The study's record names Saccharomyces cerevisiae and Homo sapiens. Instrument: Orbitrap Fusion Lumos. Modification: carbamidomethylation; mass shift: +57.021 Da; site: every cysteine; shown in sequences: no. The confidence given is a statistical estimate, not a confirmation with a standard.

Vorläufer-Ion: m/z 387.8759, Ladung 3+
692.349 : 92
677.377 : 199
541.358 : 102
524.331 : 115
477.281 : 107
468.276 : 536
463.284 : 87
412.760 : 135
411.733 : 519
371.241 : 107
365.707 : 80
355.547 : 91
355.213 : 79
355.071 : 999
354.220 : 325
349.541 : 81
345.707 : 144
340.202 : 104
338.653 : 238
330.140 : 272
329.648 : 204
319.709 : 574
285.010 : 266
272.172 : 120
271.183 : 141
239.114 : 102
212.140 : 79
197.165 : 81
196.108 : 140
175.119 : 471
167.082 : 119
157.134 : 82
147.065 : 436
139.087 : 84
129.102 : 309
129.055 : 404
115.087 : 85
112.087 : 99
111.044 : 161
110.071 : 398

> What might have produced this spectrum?
  KIDS[Phospho]PPIRR, near certain

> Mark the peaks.
y1 +R (175.119), y4 +PIR (541.358), y4^2 (271.183), y5^2 +P (319.709), y4-17 (524.331), y6-98^2 (354.220), y7-98^2 (411.733), y8-98^2 (468.276), parent-98^3 (355.213), imm. R-17 (112.087), parent-98^3 13C (355.547)